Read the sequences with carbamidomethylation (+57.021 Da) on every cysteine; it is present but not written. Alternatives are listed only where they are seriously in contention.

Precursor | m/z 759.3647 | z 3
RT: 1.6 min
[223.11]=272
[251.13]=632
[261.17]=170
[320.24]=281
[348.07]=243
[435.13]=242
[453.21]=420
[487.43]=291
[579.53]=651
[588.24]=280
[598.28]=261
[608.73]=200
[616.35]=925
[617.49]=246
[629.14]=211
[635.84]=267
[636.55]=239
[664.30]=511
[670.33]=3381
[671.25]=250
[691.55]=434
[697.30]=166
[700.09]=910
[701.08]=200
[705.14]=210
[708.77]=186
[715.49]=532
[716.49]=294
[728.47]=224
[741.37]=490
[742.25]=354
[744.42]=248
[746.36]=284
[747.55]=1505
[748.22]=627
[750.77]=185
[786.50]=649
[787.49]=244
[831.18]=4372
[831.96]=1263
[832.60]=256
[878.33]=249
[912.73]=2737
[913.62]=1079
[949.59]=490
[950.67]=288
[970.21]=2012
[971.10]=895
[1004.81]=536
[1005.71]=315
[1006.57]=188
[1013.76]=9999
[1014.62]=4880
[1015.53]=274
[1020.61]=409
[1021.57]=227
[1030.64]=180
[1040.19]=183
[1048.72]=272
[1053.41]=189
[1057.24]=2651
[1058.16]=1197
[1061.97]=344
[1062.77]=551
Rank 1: YSSDYFDQLHAYAVELINK
Confidence: high, 99%
Modified residues: none; Formula: C105H150N24O33; Theoretical neutral mass: 2275.0797 Da; Cleavages seen: 14 of 18; Residues whose order the peaks leave open: Y5-D7, N18-K19
Assignments:
- y17++, 1013.76
- y14++ or b14++, 831.18
- y15++, 912.73
- y18++, 1057.24
- y16++, 970.21
- y5+, 616.35
- y12++, 700.09
- y10++, 579.53
- y7+, 786.50
- b2+, 251.13
- y6+, 715.49
- b11++, 664.30
- y8+, 949.59
- b4+, 453.21
- y9+, 1020.61
- y6+ isotope, 716.49
- y4+, 487.43
- y8+ isotope, 950.67
- b3-H2O+, 320.24
- a2+, 223.11
- y11++, 635.84
- b5-H2O+, 598.28
- b7+, 878.33
- y5+ isotope, 617.49
- y7+ isotope, 787.49
- y9+ isotope, 1021.57
- y2+, 261.17

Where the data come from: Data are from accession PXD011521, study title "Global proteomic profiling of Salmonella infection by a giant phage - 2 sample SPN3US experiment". Proteins were digested with trypsin. Recorded on LTQ Orbitrap Velos. The fragment scans are low resolution (about ±0.5 m/z).